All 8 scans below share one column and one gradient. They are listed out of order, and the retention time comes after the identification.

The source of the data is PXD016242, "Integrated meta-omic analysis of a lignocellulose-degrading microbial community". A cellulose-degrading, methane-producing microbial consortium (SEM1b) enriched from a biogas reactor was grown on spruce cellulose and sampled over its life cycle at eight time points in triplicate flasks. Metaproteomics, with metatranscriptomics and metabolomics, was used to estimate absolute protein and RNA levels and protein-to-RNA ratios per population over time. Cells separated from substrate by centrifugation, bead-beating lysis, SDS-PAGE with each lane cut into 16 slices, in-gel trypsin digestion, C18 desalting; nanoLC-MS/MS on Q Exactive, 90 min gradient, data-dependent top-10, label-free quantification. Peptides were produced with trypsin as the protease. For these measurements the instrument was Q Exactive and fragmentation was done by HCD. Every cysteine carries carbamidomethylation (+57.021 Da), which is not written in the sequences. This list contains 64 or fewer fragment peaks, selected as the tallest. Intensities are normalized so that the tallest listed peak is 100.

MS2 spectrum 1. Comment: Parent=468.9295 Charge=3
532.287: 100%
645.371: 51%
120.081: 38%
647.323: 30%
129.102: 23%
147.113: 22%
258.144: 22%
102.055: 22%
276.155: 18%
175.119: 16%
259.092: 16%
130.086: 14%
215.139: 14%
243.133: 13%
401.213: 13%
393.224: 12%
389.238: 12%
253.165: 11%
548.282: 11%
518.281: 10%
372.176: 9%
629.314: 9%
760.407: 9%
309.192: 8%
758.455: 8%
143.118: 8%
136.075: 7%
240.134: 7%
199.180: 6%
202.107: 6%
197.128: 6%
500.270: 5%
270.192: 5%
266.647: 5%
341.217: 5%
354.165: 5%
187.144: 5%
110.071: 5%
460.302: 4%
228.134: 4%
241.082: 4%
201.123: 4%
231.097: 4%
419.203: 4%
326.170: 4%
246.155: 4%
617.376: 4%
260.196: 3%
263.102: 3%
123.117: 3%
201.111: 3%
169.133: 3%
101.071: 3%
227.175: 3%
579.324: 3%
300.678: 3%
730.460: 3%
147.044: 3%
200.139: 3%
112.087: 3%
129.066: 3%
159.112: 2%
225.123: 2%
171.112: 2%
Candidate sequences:
1. LRFDILEEIEK [0.99]
Matched peaks:
532.287: 100% (b4+)
645.371: 51% (b5+)
120.081: 38% (immonium F)
647.323: 30% (y5+)
129.102: 23% (y1-H2O+)
147.113: 22% (y1+)
258.144: 22% (y2-H2O+)
102.055: 22% (immonium E)
276.155: 18% (y2+)
175.119: 16% (n/a)
259.092: 16% (int. EE)
130.086: 14% (y1-NH3+)
215.139: 14% (int. LE-CO)
243.133: 13% (int. LE)
401.213: 13% (n/a)
393.224: 12% (n/a)
389.238: 12% (y3+)
253.165: 11% (b2-NH3+)
548.282: 11% (n/a)
518.281: 10% (y4+)
372.176: 9% (int. LEE)
629.314: 9% (y5-H2O+)
760.407: 9% (y6+)
309.192: 8% (n/a)
758.455: 8% (b6+)
143.118: 8% (n/a)
136.075: 7% (n/a)
240.134: 7% (n/a)
199.180: 6% (int. IL-CO)
202.107: 6% (n/a)
197.128: 6% (n/a)
500.270: 5% (y4-H2O+)
270.192: 5% (b2+)
266.647: 5% (b4++)
341.217: 5% (n/a)
354.165: 5% (int. LEE-H2O)
187.144: 5% (n/a)
110.071: 5% (n/a)
460.302: 4% (n/a)
228.134: 4% (n/a)
241.082: 4% (int. EE-H2O)
201.123: 4% (n/a)
231.097: 4% (int. EE-CO)
419.203: 4% (int. RFD)
326.170: 4% (n/a)
246.155: 4% (n/a)
617.376: 4% (a5+)
260.196: 3% (n/a)
263.102: 3% (int. FD)
123.117: 3% (n/a)
201.111: 3% (n/a)
169.133: 3% (n/a)
101.071: 3% (n/a)
227.175: 3% (int. IL)
579.324: 3% (n/a)
300.678: 3% (n/a)
730.460: 3% (a6+)
147.044: 3% (n/a)
200.139: 3% (n/a)
112.087: 3% (immonium R-NH3)
129.066: 3% (n/a)
159.112: 2% (n/a)
225.123: 2% (int. LE-H2O)
171.112: 2% (n/a)
tR = 36.6 min

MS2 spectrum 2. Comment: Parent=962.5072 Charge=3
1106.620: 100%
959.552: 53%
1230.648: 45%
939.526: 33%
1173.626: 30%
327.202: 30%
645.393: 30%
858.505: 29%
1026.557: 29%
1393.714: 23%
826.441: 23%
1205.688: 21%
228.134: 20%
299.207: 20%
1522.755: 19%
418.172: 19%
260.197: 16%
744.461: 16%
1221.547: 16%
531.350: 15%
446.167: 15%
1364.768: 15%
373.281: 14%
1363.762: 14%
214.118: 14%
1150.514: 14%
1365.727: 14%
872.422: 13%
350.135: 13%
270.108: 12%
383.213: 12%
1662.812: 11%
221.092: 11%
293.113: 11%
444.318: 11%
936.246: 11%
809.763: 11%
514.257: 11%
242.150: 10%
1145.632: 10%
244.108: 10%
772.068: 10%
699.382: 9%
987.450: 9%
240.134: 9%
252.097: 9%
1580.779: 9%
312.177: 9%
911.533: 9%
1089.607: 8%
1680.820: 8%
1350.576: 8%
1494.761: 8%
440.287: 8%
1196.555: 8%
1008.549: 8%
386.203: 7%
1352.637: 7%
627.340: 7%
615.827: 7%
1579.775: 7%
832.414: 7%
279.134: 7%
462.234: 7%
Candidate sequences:
1. AVGVIDRDISFGYEGTVFTNVNSALLK [0.99]
Matched peaks:
1106.620: 100% (y10+)
959.552: 53% (y9+)
1230.648: 45% (b12+)
939.526: 33% (b9+)
1173.626: 30% (b11+)
327.202: 30% (b4+)
645.393: 30% (y6+)
858.505: 29% (y8+)
1026.557: 29% (b10+)
1393.714: 23% (b13+)
826.441: 23% (b8+)
1205.688: 21% (y11+)
228.134: 20% (b3+)
299.207: 20% (a4+)
1522.755: 19% (b14+)
418.172: 19% (n/a)
260.197: 16% (y2+)
744.461: 16% (y7+)
1221.547: 16% (n/a)
531.350: 15% (y5+)
446.167: 15% (n/a)
1364.768: 15% (y13+ M+1)
373.281: 14% (y3+)
1363.762: 14% (y13+)
214.118: 14% (int. NV)
1150.514: 14% (n/a)
1365.727: 14% (n/a)
872.422: 13% (n/a)
350.135: 13% (int. GYE)
270.108: 12% (n/a)
383.213: 12% (n/a)
1662.812: 11% (b16-H2O+)
221.092: 11% (int. GY)
293.113: 11% (int. YE)
444.318: 11% (y4+)
936.246: 11% (n/a)
809.763: 11% (n/a)
514.257: 11% (n/a)
242.150: 10% (n/a)
1145.632: 10% (a11+)
244.108: 10% (n/a)
772.068: 10% (n/a)
699.382: 9% (n/a)
987.450: 9% (n/a)
240.134: 9% (n/a)
252.097: 9% (n/a)
1580.779: 9% (b15+ M+1)
312.177: 9% (n/a)
911.533: 9% (a9+)
1089.607: 8% (n/a)
1680.820: 8% (b16+)
1350.576: 8% (n/a)
1494.761: 8% (a14+)
440.287: 8% (b5+)
1196.555: 8% (n/a)
1008.549: 8% (b10-H2O+)
386.203: 7% (int. NSAL)
1352.637: 7% (n/a)
627.340: 7% (n/a)
615.827: 7% (b12++)
1579.775: 7% (b15+)
832.414: 7% (n/a)
279.134: 7% (n/a)
462.234: 7% (int. VFTN)
tR = 45.8 min

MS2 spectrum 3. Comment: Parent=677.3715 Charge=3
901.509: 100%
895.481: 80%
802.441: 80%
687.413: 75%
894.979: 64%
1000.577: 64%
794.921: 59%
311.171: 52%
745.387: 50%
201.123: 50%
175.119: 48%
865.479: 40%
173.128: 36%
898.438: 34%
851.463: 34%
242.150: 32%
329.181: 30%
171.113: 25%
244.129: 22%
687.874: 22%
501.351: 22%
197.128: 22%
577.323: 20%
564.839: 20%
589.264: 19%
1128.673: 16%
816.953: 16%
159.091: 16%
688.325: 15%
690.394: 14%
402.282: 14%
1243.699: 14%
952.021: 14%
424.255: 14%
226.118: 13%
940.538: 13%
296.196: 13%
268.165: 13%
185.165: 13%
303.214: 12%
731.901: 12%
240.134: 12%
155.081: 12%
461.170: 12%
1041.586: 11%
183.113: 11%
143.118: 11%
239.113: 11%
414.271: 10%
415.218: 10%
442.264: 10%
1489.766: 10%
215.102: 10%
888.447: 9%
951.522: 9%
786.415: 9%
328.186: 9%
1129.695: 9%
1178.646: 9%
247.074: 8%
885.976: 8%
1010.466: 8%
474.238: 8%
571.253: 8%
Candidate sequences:
1. GALSLVDMDKVVDGEVVKR [0.99]
Matched peaks:
901.509: 100% (y8+)
895.481: 80% (y16++ M+1)
802.441: 80% (y7+)
687.413: 75% (y6+)
894.979: 64% (y16++)
1000.577: 64% (y9+)
794.921: 59% (y14++)
311.171: 52% (b4-H2O+)
745.387: 50% (y13++)
201.123: 50% (int. LS)
175.119: 48% (y1+)
865.479: 40% (n/a)
173.128: 36% (int. LS-CO)
898.438: 34% (n/a)
851.463: 34% (y15++)
242.150: 32% (b3+)
329.181: 30% (b4+)
171.113: 25% (n/a)
244.129: 22% (int. DK)
687.874: 22% (y12++)
501.351: 22% (y4+)
197.128: 22% (n/a)
577.323: 20% (n/a)
564.839: 20% (y10++)
589.264: 19% (n/a)
1128.673: 16% (y10+)
816.953: 16% (n/a)
159.091: 16% (n/a)
688.325: 15% (n/a)
690.394: 14% (n/a)
402.282: 14% (y3+)
1243.699: 14% (y11+)
952.021: 14% (y17++ M+1)
424.255: 14% (b5-H2O+)
226.118: 13% (n/a)
940.538: 13% (n/a)
296.196: 13% (n/a)
268.165: 13% (n/a)
185.165: 13% (n/a)
303.214: 12% (y2+)
731.901: 12% (n/a)
240.134: 12% (n/a)
155.081: 12% (n/a)
461.170: 12% (int. VDMD)
1041.586: 11% (n/a)
183.113: 11% (int. LS-H2O)
143.118: 11% (n/a)
239.113: 11% (n/a)
414.271: 10% (a5+)
415.218: 10% (int. SLVD)
442.264: 10% (b5+)
1489.766: 10% (y13+)
215.102: 10% (int. VD)
888.447: 9% (n/a)
951.522: 9% (y17++)
786.415: 9% (y14-NH3++)
328.186: 9% (int. LVD)
1129.695: 9% (n/a)
1178.646: 9% (n/a)
247.074: 8% (int. DM)
885.976: 8% (y16-H2O++)
1010.466: 8% (n/a)
474.238: 8% (int. MDKV)
571.253: 8% (n/a)
tR = 28.7 min

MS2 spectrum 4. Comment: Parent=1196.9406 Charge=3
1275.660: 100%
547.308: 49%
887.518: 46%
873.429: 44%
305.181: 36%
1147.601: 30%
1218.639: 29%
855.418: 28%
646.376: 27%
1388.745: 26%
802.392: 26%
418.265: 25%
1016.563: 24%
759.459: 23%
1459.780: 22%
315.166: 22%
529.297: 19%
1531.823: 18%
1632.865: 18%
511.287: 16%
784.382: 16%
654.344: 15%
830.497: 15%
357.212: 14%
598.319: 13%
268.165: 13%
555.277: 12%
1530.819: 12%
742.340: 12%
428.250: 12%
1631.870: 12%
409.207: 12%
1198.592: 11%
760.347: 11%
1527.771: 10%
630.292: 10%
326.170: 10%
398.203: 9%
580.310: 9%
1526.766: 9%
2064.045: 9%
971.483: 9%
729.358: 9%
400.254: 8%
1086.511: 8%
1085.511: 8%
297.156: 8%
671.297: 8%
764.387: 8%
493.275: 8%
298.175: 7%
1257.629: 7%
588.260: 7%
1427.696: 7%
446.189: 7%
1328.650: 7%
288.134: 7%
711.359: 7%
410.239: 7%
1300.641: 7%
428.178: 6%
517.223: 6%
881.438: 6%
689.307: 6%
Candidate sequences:
1. ITAAATSGEAPDITQVGSTWTAAIGAMEGALVELTGK [0.99]
Matched peaks:
1275.660: 100% (y13+)
547.308: 49% (y5+)
887.518: 46% (y9+)
873.429: 44% (b10+)
305.181: 36% (y3+)
1147.601: 30% (y11+)
1218.639: 29% (y12+)
855.418: 28% (b10-H2O+)
646.376: 27% (y6+)
1388.745: 26% (y14+)
802.392: 26% (b9+)
418.265: 25% (y4+)
1016.563: 24% (y10+)
759.459: 23% (y7+)
1459.780: 22% (y15+)
315.166: 22% (int. TAAA)
529.297: 19% (b6+)
1531.823: 18% (y16+ M+1)
1632.865: 18% (y17+ M+1)
511.287: 16% (b6-H2O+)
784.382: 16% (b9-H2O+)
654.344: 15% (int. PDITQV)
830.497: 15% (y8+)
357.212: 14% (b4+)
598.319: 13% (b7-H2O+)
268.165: 13% (b3-H2O+)
555.277: 12% (int. PDITQ)
1530.819: 12% (y16+)
742.340: 12% (n/a)
428.250: 12% (b5+)
1631.870: 12% (y17+)
409.207: 12% (n/a)
1198.592: 11% (b13+)
760.347: 11% (n/a)
1527.771: 10% (b16+ M+1)
630.292: 10% (n/a)
326.170: 10% (int. PDI)
398.203: 9% (n/a)
580.310: 9% (n/a)
1526.766: 9% (b16+)
2064.045: 9% (n/a)
971.483: 9% (n/a)
729.358: 9% (n/a)
400.254: 8% (y4-H2O+)
1086.511: 8% (b12+ M+1)
1085.511: 8% (b12+)
297.156: 8% (n/a)
671.297: 8% (n/a)
764.387: 8% (n/a)
493.275: 8% (n/a)
298.175: 7% (n/a)
1257.629: 7% (n/a)
588.260: 7% (n/a)
1427.696: 7% (b15+)
446.189: 7% (n/a)
1328.650: 7% (n/a)
288.134: 7% (int. TW)
711.359: 7% (n/a)
410.239: 7% (b5-H2O+)
1300.641: 7% (n/a)
428.178: 6% (n/a)
517.223: 6% (n/a)
881.438: 6% (n/a)
689.307: 6% (n/a)
tR = 81.3 min

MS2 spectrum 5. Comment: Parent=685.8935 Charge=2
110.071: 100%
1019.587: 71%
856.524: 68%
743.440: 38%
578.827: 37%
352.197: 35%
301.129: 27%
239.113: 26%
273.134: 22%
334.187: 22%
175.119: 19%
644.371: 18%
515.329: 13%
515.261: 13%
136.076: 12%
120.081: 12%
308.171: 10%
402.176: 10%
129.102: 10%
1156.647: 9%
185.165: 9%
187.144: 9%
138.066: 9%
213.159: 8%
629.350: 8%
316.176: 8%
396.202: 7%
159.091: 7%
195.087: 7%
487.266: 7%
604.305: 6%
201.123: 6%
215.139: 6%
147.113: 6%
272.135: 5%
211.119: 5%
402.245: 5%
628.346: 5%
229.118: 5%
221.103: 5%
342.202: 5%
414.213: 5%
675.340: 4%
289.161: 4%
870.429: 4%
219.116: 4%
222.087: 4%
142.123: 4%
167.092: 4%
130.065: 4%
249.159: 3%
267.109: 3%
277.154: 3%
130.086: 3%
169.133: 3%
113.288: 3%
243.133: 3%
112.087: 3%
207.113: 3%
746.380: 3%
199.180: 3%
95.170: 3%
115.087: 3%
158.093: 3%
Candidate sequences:
1. ITHYLVELLNR [0.99]
Matched peaks:
110.071: 100% (immonium H)
1019.587: 71% (y8+)
856.524: 68% (y7+)
743.440: 38% (y6+)
578.827: 37% (y9++)
352.197: 35% (b3+)
301.129: 27% (int. HY)
239.113: 26% (int. TH)
273.134: 22% (int. HY-CO)
334.187: 22% (b3-H2O+)
175.119: 19% (y1+)
644.371: 18% (y5+)
515.329: 13% (y4+)
515.261: 13% (b4+)
136.076: 12% (immonium Y)
120.081: 12% (n/a)
308.171: 10% (n/a)
402.176: 10% (int. THY)
129.102: 10% (n/a)
1156.647: 9% (y9+)
185.165: 9% (int. LV-CO)
187.144: 9% (a2+)
138.066: 9% (n/a)
213.159: 8% (int. LV)
629.350: 8% (y10++)
316.176: 8% (n/a)
396.202: 7% (n/a)
159.091: 7% (n/a)
195.087: 7% (n/a)
487.266: 7% (a4+)
604.305: 6% (n/a)
201.123: 6% (int. VE-CO)
215.139: 6% (b2+)
147.113: 6% (n/a)
272.135: 5% (y2-NH3+)
211.119: 5% (int. TH-CO)
402.245: 5% (y3+)
628.346: 5% (b5+)
229.118: 5% (int. VE)
221.103: 5% (int. TH-H2O)
342.202: 5% (int. LVE)
414.213: 5% (int. HYL)
675.340: 4% (n/a)
289.161: 4% (y2+)
870.429: 4% (n/a)
219.116: 4% (n/a)
222.087: 4% (n/a)
142.123: 4% (n/a)
167.092: 4% (n/a)
130.065: 4% (n/a)
249.159: 3% (int. YL-CO)
267.109: 3% (n/a)
277.154: 3% (int. YL)
130.086: 3% (n/a)
169.133: 3% (n/a)
113.288: 3% (n/a)
243.133: 3% (int. EL)
112.087: 3% (immonium R-NH3)
207.113: 3% (n/a)
746.380: 3% (n/a)
199.180: 3% (n/a)
95.170: 3% (n/a)
115.087: 3% (n/a)
158.093: 3% (y1-NH3+)
tR = 26.6 min

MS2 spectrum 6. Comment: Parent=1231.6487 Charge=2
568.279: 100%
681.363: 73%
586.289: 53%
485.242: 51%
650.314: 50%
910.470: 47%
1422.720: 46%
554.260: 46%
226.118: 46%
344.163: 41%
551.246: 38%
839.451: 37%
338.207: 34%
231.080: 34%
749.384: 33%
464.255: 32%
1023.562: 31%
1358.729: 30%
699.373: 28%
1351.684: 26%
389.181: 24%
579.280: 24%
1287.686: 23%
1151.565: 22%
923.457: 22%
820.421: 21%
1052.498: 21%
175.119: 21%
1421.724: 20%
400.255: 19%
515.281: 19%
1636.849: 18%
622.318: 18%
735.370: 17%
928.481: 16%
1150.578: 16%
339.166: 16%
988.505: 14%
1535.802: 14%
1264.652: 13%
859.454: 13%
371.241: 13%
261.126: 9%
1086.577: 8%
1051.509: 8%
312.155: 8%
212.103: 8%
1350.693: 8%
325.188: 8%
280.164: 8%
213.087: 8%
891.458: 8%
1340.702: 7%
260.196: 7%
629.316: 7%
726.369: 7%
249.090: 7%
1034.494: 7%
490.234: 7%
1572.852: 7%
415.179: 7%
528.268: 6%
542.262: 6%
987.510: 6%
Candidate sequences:
1. [Gln->pyro-Glu]-QILM[Oxidation]TLQTIASLVETSGVNGM[Oxidation]LK [0.99]
Matched peaks:
568.279: 100% (b5-H2O+)
681.363: 73% (b6-H2O+)
586.289: 53% (b5+)
485.242: 51% (b4+)
650.314: 50% (n/a)
910.470: 47% (b8-H2O+)
1422.720: 46% (n/a)
554.260: 46% (n/a)
226.118: 46% (n/a)
344.163: 41% (n/a)
551.246: 38% (n/a)
839.451: 37% (n/a)
338.207: 34% (b3+)
231.080: 34% (n/a)
749.384: 33% (n/a)
464.255: 32% (y4+)
1023.562: 31% (b9-H2O+)
1358.729: 30% (n/a)
699.373: 28% (b6+)
1351.684: 26% (n/a)
389.181: 24% (n/a)
579.280: 24% (n/a)
1287.686: 23% (n/a)
1151.565: 22% (n/a)
923.457: 22% (n/a)
820.421: 21% (n/a)
1052.498: 21% (n/a)
175.119: 21% (n/a)
1421.724: 20% (y14+)
400.255: 19% (y4-CH4SO+)
515.281: 19% (n/a)
1636.849: 18% (n/a)
622.318: 18% (n/a)
735.370: 17% (n/a)
928.481: 16% (b8+)
1150.578: 16% (y11+)
339.166: 16% (n/a)
988.505: 14% (n/a)
1535.802: 14% (n/a)
1264.652: 13% (n/a)
859.454: 13% (n/a)
371.241: 13% (n/a)
261.126: 9% (n/a)
1086.577: 8% (y11-CH4SO+)
1051.509: 8% (y10+)
312.155: 8% (n/a)
212.103: 8% (n/a)
1350.693: 8% (y13+)
325.188: 8% (n/a)
280.164: 8% (n/a)
213.087: 8% (n/a)
891.458: 8% (n/a)
1340.702: 7% (n/a)
260.196: 7% (y2+)
629.316: 7% (n/a)
726.369: 7% (n/a)
249.090: 7% (n/a)
1034.494: 7% (n/a)
490.234: 7% (int. M[Oxidation]TLQ)
1572.852: 7% (n/a)
415.179: 7% (n/a)
528.268: 6% (n/a)
542.262: 6% (n/a)
987.510: 6% (y10-CH4SO+)
tR = 83.3 min

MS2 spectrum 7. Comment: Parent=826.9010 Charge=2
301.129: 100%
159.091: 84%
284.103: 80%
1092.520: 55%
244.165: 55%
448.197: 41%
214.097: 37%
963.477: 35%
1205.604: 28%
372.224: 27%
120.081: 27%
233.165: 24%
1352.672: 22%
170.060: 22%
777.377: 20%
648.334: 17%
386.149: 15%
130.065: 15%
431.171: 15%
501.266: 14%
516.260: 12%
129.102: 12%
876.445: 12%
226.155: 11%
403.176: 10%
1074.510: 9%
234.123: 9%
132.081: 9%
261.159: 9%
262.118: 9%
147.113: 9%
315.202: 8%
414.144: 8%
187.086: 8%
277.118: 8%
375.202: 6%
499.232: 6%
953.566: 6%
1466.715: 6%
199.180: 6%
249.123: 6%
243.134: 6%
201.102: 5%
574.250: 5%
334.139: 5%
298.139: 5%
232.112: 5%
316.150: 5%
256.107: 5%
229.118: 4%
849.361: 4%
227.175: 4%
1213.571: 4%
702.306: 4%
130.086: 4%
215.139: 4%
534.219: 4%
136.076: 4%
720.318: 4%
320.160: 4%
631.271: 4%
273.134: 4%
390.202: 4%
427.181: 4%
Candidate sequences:
1. WNFIESVEFEGAPK [0.99]
Matched peaks:
301.129: 100% (b2+)
159.091: 84% (immonium W)
284.103: 80% (b2-NH3+)
1092.520: 55% (y10+)
244.165: 55% (y2+)
448.197: 41% (b3+)
214.097: 37% (n/a)
963.477: 35% (y9+)
1205.604: 28% (y11+)
372.224: 27% (y4+)
120.081: 27% (immonium F)
233.165: 24% (int. FI-CO)
1352.672: 22% (y12+)
170.060: 22% (n/a)
777.377: 20% (y7+)
648.334: 17% (y6+)
386.149: 15% (n/a)
130.065: 15% (n/a)
431.171: 15% (b3-NH3+)
501.266: 14% (y5+)
516.260: 12% (n/a)
129.102: 12% (y1-H2O+)
876.445: 12% (y8+)
226.155: 11% (y2-H2O+)
403.176: 10% (n/a)
1074.510: 9% (y10-H2O+)
234.123: 9% (int. NF-CO)
132.081: 9% (n/a)
261.159: 9% (int. FI)
262.118: 9% (int. NF)
147.113: 9% (y1+)
315.202: 8% (y3+)
414.144: 8% (n/a)
187.086: 8% (n/a)
277.118: 8% (int. EF)
375.202: 6% (int. NFI)
499.232: 6% (n/a)
953.566: 6% (n/a)
1466.715: 6% (y13+)
199.180: 6% (n/a)
249.123: 6% (int. EF-CO)
243.134: 6% (int. IE)
201.102: 5% (n/a)
574.250: 5% (n/a)
334.139: 5% (int. FEG)
298.139: 5% (int. ESV-H2O)
232.112: 5% (n/a)
316.150: 5% (int. ESV)
256.107: 5% (n/a)
229.118: 4% (int. VE)
849.361: 4% (n/a)
227.175: 4% (n/a)
1213.571: 4% (n/a)
702.306: 4% (n/a)
130.086: 4% (y1-NH3+)
215.139: 4% (int. IE-CO)
534.219: 4% (n/a)
136.076: 4% (n/a)
720.318: 4% (n/a)
320.160: 4% (n/a)
631.271: 4% (n/a)
273.134: 4% (a2+)
390.202: 4% (int. FIE)
427.181: 4% (n/a)
tR = 42.2 min

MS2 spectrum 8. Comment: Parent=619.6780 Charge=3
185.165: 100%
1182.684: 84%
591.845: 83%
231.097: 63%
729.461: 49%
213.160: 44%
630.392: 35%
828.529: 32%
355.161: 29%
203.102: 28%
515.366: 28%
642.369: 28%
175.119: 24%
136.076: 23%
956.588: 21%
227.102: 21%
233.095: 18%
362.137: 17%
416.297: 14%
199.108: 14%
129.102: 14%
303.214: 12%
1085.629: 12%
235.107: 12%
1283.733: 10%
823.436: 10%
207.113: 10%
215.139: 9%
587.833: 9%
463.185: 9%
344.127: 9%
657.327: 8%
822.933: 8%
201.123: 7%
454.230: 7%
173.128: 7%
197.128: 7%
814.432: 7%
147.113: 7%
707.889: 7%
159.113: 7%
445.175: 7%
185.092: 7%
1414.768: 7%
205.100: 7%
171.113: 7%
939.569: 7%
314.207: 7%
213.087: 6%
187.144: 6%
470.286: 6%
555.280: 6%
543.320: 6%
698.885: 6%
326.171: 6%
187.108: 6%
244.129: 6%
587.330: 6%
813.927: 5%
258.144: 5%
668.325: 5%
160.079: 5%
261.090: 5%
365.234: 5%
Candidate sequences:
1. VLTEMTPEQVVDVIKR [0.99]
Matched peaks:
185.165: 100% (a2+)
1182.684: 84% (y10+)
591.845: 83% (y10++)
231.097: 63% (int. TE)
729.461: 49% (y6+)
213.160: 44% (b2+)
630.392: 35% (y5+)
828.529: 32% (y7+)
355.161: 29% (int. PEQ)
203.102: 28% (int. TE-CO)
515.366: 28% (y4+)
642.369: 28% (y11++)
175.119: 24% (y1+)
136.076: 23% (n/a)
956.588: 21% (y8+)
227.102: 21% (int. PE)
233.095: 18% (int. MT)
362.137: 17% (int. TEM)
416.297: 14% (y3+)
199.108: 14% (int. TP)
129.102: 14% (n/a)
303.214: 12% (y2+)
1085.629: 12% (y9+)
235.107: 12% (n/a)
1283.733: 10% (y11+)
823.436: 10% (y14++ M+1)
207.113: 10% (n/a)
215.139: 9% (int. LT)
587.833: 9% (n/a)
463.185: 9% (int. TEMT)
344.127: 9% (int. TEM-H2O)
657.327: 8% (b6-H2O+)
822.933: 8% (y14++)
201.123: 7% (n/a)
454.230: 7% (int. PEQV)
173.128: 7% (n/a)
197.128: 7% (int. LT-H2O)
814.432: 7% (y14-H2O++ M+1)
147.113: 7% (n/a)
707.889: 7% (y12++)
159.113: 7% (n/a)
445.175: 7% (n/a)
185.092: 7% (n/a)
1414.768: 7% (y12+)
205.100: 7% (int. MT-CO)
171.113: 7% (int. TP-CO)
939.569: 7% (y8-NH3+)
314.207: 7% (b3+)
213.087: 6% (int. TE-H2O)
187.144: 6% (int. LT-CO)
470.286: 6% (y8-NH3++)
555.280: 6% (n/a)
543.320: 6% (y9++)
698.885: 6% (y12-H2O++)
326.171: 6% (n/a)
187.108: 6% (n/a)
244.129: 6% (n/a)
587.330: 6% (n/a)
813.927: 5% (y14-H2O++)
258.144: 5% (n/a)
668.325: 5% (int. PEQVVD)
160.079: 5% (n/a)
261.090: 5% (int. EM)
365.234: 5% (y6++)
tR = 32.9 min